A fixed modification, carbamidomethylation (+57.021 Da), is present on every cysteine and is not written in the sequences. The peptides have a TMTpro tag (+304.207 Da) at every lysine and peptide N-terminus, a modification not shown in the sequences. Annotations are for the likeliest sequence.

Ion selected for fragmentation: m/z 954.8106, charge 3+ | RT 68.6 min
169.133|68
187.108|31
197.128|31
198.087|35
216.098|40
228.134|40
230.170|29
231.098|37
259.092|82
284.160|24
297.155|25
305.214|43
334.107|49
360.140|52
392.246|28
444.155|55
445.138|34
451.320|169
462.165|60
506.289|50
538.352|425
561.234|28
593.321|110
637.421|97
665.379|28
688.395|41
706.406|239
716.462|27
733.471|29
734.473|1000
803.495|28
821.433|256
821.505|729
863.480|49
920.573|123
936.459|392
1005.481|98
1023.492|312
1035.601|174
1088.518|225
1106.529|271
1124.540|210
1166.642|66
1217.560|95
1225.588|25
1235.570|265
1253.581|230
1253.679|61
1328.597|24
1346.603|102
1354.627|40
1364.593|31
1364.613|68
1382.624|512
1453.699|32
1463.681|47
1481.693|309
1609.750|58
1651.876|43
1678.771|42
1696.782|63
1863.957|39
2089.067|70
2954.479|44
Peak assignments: y1 +K at 451.320, y2 +S at 538.352, y3 +V at 637.421, y4 +P at 734.473, y5 +S at 821.505, y6 +V at 920.573, y7 +D at 1035.601, y8 +M at 1166.642, y9 +S at 1253.679, b1 +S at 392.246, b2 +N at 506.289, b3 +S at 593.321, b4 +L at 706.406, b5 +D at 821.433, b6 +D at 936.459, b7 +S at 1023.492, b8 +T at 1124.540, b9 +E at 1253.581, b10 +E at 1382.624, b11 +V at 1481.693, b12 +Q at 1609.750, b13 +S at 1696.782, y4-H2O at 716.462, y5-H2O at 803.495, b4-H2O at 688.395, b7-H2O at 1005.481, b8-H2O at 1106.529, b9-H2O at 1235.570, b10-H2O at 1364.613, b11-H2O at 1463.681, b13-H2O at 1678.771, a9 at 1225.588, a10 at 1354.627, a11 at 1453.699, int(PV-CO) at 169.133, int(VS) at 187.108, int(PV) at 197.128, int(QS-H2O) at 198.087, int(QS) at 216.098, int(VQ) at 228.134, int(TE) at 231.098, int(EE) at 259.092, int(VSP) at 284.160, int(SMD) at 334.107, int(TEE) at 360.140, int(QSMD) at 462.165, whole tag at 305.214
ID: SNSLDDSTEEVQSMDVSPVSK
Confidence in the match: very high
Modified residues: only the fixed ones
Explained intensity: 88%
Protein: MAP7 domain-containing protein 2 (Map7d2, D4A4L4)
Organism: Rattus norvegicus
Observed mass: 2861.410 Da

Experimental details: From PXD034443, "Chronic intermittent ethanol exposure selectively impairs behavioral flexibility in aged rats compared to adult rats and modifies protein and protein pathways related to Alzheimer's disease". Sample: Rattus norvegicus. Sample conditions: material: hippocampus; time: aged (70 weeks old at start); tmt mix: ethanol gavage and water gavage rats; fraction: 13. Protease for the digest: trypsin. Acquired on Q Exactive HF.